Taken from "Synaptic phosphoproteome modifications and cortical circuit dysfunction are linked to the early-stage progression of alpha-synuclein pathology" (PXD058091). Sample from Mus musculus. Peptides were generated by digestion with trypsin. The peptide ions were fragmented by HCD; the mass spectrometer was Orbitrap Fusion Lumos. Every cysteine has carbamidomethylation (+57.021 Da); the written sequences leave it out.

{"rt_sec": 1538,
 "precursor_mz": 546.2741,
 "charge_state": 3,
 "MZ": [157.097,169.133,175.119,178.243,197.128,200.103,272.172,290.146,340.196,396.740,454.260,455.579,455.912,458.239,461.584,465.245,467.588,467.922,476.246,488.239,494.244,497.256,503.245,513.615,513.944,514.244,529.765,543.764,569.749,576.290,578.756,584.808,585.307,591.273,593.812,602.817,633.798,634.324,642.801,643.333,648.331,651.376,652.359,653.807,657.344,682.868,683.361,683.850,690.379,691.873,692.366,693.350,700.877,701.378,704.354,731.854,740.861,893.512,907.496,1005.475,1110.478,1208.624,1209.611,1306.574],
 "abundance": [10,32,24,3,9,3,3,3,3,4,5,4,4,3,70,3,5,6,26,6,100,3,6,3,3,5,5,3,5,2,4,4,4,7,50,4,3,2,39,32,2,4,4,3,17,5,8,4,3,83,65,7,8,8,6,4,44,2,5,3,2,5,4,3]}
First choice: GVPVKERS[+79.9663]LDSVDR
Confidence: confident, 99%
Modified residues: phosphorylation on S8; Formula: C65H114N21O26P; Theoretical neutral mass: 1635.7981 Da; Bond coverage: 8 of 13; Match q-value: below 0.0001; Protein: Disks large-associated protein 3 (Dlgap3, Q6PFD5); Position in protein: 923-936; Taxon: Mus musculus; Observed mass: 1635.800 Da
What each peak is:
- 157.097: b2
- 169.133: internal-VP-CO
- 175.119: y1
- 197.128: internal-VP
- 290.146: y2
- 458.239: y4-H2O
- 465.245: y8-H3PO4^2
- 476.246: y4
- 494.244: y12^3
- 513.615: precursor-H3PO4^3
- 529.765: y9-H3PO4^2
- 569.749: y9-H2O^2
- 578.756: y9^2
- 591.273: y5
- 593.812: y10-H3PO4^2
- 633.798: y10-H2O^2
- 642.801: y10^2
- 682.868: b13-H3PO4^2
- 691.873: y12-H3PO4^2
- 704.354: y6
- 731.854: b13^2
- 740.861: y12^2